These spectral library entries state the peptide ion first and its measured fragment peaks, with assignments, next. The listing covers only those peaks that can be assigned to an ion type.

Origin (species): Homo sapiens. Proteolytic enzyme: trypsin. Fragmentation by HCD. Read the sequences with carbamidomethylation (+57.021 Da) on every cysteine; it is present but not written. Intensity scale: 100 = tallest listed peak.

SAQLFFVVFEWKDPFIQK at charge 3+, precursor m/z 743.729
120.081   37 [Imm-F]
129.102   9 [y1-H2O]
130.086   5 [y1-NH3]
131.081   50 [a2]
147.112   8 [y1]
159.076   37 [b2]
159.091   5 [Imm-W]
200.103   10 [int AQ]
214.155   12 [int QL-CO]
219.149   12 [int FV-CO]
233.164   6 [int LF-CO]
242.149   12 [int QL]
245.128   7 [int PF]
247.144   15 [int FV]
257.160   12 [y2-H2O]
258.144   20 [y2-NH3]
261.160   12 [int LF]
267.149   13 [int FF-CO]
275.171   18 [y2]
287.134   54 [b3]
295.144   24 [int FF]
346.212   8 [int FVV]
358.210   5 [int PFI]
388.254   11 [y3]
394.212   17 [int FFV]
400.218   17 [b4]
408.228   14 [int LFF]
486.269   5 [int PFIQ]
493.280   8 [int FFVV]
507.296   7 [int LFFV]
632.376   100 [y5]
669.347   13 [y10++]
718.882   19 [y11++]
747.403   20 [y6]
768.415   16 [y12++]
841.949   24 [y13++]
875.497   18 [y7]
915.481   31 [y14++]
972.028   18 [y15++]
1027.544   5 [y16-NH3++]
1061.577   23 [y8]
1190.621   15 [y9]
1337.685   26 [y10]
1436.760   14 [y11]
How sure: confident

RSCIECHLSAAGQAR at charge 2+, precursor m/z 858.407
133.043   6 [Imm-C(cam)]
157.108   29 [y1-H2O]
158.092   7 [y1-NH3]
175.119   100 [y1]
229.130   6 [y2-NH3]
246.155   7 [y2]
502.275   7 [y5]
528.736   6 [b8++]
646.294   46 [b5]
660.339   21 [y7]
773.414   11 [y8]
806.327   7 [b6]
849.412   13 [parent-H2O++]
849.895   77 [parent-NH3++]
910.479   20 [y9]
943.376   9 [b7]
1056.462   16 [b8]
1070.517   39 [y10]
1199.553   7 [y11]
1285.550   11 [b11]
1472.642   7 [y13]
1513.688   6 [a14]
1541.674   16 [b14]
1559.683   20 [y14]
How sure: confident